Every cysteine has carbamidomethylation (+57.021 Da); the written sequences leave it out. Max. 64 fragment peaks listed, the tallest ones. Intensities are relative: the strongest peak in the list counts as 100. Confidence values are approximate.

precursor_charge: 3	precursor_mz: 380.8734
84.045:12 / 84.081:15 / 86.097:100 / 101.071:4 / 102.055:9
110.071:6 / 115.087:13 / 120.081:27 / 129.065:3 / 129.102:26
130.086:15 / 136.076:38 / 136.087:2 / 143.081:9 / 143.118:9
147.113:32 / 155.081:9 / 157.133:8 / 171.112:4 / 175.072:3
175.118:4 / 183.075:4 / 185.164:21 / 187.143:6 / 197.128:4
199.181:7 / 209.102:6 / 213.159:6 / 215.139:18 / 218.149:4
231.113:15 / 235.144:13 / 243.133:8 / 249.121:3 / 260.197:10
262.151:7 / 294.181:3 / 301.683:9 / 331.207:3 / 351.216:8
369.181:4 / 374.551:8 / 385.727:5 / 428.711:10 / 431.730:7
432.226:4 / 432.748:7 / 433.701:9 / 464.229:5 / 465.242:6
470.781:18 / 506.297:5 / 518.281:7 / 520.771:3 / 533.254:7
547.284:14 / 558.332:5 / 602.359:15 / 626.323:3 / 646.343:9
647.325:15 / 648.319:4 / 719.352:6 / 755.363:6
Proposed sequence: EFYVAQQKK
Estimated confidence: medium, 80%
Could also be: VLAHDTDGALK via the M+1 peak (very low, 15%)
Neutral mass: 1139.598 Da
Peaks accounted for under the best match: 147.113 [y1 +K], 602.359 [y5], 301.683 [y5++], 351.216 [y6++ +V], 432.748 [y7++ +Y], 129.102 [y1-H2O], 130.086 [y1-NH3], 102.055 [a1], 249.121 [a2], 84.045 [imm. E-H2O], 84.081 [imm. K-NH3], 101.071 [imm. Q], 120.081 [imm. F], 136.076 [imm. Y]

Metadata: Proteins were proteolysed with trypsin.